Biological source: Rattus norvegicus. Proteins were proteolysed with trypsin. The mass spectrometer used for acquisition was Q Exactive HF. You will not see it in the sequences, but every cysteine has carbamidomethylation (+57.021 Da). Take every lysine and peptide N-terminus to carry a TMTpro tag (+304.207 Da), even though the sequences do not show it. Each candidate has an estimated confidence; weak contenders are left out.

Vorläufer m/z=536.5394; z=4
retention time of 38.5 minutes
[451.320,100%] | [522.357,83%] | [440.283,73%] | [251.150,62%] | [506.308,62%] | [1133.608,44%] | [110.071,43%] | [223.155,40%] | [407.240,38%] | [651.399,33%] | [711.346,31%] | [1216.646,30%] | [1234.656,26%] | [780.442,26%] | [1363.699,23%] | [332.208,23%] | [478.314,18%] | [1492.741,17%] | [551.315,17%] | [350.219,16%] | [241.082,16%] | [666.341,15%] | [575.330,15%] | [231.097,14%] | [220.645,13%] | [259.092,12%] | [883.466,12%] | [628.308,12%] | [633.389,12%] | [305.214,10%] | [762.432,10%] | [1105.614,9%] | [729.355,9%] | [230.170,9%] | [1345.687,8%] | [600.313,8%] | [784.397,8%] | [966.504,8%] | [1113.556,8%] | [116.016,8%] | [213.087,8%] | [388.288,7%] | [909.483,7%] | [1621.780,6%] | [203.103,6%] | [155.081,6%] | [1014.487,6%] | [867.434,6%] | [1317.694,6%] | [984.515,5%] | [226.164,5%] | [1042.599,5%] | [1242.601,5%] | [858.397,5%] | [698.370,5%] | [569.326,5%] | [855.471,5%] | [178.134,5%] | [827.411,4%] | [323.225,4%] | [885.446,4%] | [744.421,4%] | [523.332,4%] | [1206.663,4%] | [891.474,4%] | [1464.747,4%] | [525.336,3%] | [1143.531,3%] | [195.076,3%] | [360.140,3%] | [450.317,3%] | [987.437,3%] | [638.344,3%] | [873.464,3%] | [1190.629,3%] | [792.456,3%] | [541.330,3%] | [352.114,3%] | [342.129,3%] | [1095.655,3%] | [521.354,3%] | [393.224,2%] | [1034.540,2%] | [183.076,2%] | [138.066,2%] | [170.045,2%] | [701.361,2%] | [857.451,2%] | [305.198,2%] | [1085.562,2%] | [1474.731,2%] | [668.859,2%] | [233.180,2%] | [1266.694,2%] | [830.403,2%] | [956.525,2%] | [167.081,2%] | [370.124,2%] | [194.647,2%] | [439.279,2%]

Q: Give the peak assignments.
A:
m/z 451.320: y1+ +K
m/z 226.164: y1++
m/z 522.357: y2+ +A
m/z 651.399: y3+ +E
m/z 780.442: y4+ +E
m/z 909.483: y5+ +E
m/z 1133.608: b7+
m/z 1234.656: b8+ +T
m/z 1363.699: b9+ +E
m/z 1492.741: b10+ +E
m/z 1621.780: b11+ +E
m/z 633.389: y3-H2O+
m/z 762.432: y4-H2O+
m/z 891.474: y5-H2O+
m/z 1216.646: b8-H2O+
m/z 1345.687: b9-H2O+
m/z 1474.731: b10-H2O+
m/z 1105.614: a7+
m/z 1206.663: a8+
m/z 1464.747: a10+
m/z 342.129: int. TEE-H2O
m/z 360.140: int. TEE
m/z 110.071: imm(H)
m/z 305.214: tag ion

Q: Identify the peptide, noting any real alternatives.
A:
- HLVGVCYTEEEAK, almost certain, 99%